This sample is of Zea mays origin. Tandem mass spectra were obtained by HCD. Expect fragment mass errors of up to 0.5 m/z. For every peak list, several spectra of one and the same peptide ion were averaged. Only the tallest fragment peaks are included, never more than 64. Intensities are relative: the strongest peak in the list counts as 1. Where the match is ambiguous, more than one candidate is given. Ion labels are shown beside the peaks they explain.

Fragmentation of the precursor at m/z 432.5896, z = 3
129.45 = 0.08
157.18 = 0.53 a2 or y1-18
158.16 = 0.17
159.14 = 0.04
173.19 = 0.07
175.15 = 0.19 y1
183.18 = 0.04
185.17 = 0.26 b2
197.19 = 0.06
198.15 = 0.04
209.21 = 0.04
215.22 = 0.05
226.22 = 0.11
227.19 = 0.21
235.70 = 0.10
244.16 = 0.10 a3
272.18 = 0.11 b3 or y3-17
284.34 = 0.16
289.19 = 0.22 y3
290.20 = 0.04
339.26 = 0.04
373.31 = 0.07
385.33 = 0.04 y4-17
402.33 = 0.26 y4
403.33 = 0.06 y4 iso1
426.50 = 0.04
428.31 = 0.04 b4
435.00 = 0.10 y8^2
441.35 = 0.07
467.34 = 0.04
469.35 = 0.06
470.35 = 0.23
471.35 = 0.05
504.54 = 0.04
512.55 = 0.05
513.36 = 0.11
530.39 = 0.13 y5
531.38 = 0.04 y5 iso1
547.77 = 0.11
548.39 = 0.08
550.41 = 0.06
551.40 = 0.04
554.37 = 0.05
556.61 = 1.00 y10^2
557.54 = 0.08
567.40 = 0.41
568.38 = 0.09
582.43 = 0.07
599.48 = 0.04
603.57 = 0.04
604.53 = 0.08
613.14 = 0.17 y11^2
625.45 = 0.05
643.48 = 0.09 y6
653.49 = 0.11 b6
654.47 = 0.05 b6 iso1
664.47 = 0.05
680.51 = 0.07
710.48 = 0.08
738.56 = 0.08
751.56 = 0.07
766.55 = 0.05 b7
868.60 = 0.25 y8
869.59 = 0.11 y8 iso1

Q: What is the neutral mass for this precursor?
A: 1294.747 Da = 3 × (m/z − 1.00728).

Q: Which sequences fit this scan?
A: ALSRPQLQIGGR (99%)

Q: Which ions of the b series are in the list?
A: b2, b4, b6 and b7.

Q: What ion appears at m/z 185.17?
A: m/z 185.17 is identified as b2, representing the first 2 residues (AL), charge 1+.

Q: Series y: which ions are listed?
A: y1, y3, y4, y5, y6, y8, y10 and y11.